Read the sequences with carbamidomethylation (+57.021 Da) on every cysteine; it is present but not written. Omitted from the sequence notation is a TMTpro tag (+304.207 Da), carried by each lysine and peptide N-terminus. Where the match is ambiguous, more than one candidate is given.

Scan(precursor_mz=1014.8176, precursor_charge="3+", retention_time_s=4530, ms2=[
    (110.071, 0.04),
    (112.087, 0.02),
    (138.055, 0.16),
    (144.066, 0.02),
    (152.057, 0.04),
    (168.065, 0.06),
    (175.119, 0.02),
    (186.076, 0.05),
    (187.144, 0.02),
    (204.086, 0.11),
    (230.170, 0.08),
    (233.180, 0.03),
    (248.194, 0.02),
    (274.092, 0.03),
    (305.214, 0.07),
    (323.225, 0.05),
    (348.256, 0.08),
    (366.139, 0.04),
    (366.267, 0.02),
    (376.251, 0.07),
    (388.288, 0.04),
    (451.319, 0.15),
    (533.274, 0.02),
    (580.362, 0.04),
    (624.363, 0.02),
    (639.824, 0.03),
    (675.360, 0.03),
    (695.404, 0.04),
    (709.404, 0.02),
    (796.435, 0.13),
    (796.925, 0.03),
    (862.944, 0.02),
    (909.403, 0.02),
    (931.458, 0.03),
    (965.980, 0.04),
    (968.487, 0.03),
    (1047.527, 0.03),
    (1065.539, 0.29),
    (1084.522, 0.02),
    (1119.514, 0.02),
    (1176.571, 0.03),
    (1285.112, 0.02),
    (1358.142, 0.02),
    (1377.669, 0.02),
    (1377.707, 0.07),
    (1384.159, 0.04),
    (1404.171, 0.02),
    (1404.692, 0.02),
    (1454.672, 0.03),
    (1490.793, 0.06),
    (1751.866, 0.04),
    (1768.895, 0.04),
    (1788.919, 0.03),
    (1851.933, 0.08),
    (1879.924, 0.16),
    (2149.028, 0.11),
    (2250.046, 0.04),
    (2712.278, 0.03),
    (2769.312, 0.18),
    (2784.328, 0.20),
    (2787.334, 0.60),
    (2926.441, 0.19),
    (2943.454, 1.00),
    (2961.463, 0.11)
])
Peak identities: 451.319 = y1 +K | 580.362 = y2 +E | 709.404 = y3 +E | 796.435 = y4 +S | 968.487 = y6 +GD | 1065.539 = y7 +P | 533.274 = y7²⁺ | 1454.672 = y10 +TCQ | 376.251 = b1 +A | 624.363 = b3 +TF | 695.404 = b4 +A | 1047.527 = y7-H2O | 1176.571 = y8-NH3 | 2250.046 = y18-H3PO4 | 1285.112 = y21-H3PO4²⁺ | 639.824 = b10-H3PO4²⁺ | 1377.707 = b11-H3PO4 | 1490.793 = b12-H3PO4 | 1751.866 = b14-H3PO4 | 1879.924 = b15-H3PO4 | 2149.028 = b18-H3PO4 | 348.256 = a1 | 112.087 = immonium R-NH3 | 305.214 = cleaved tag
Candidate peptides:
1) ATFAGGS(ph)RDEVITCQPGDSEEK [almost certain]
Modified residues: phosphorylation on S7
Theoretical neutral mass: 3041.4298 Da
Cleavages seen: 10 of 21
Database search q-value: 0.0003
Protein match: Furry-like protein (Fry, C0IXW6)
Protein's organism: Rattus norvegicus
Precursor neutral mass: 3041.431 Da
Order taken from the database: T2-F3, G5-I12, T13-Q15, G17-D18

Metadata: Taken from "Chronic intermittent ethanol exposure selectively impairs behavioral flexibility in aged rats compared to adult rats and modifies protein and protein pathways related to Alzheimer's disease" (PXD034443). Sample: Rattus norvegicus. Conditions of this sample: material: hippocampus; time: aged (70 weeks old at start); extract: phosphopeptide enrichment; tmt mix: ethanol gavage and water gavage rats; fraction: 5. The digest was prepared with trypsin. Spectra from Q Exactive HF.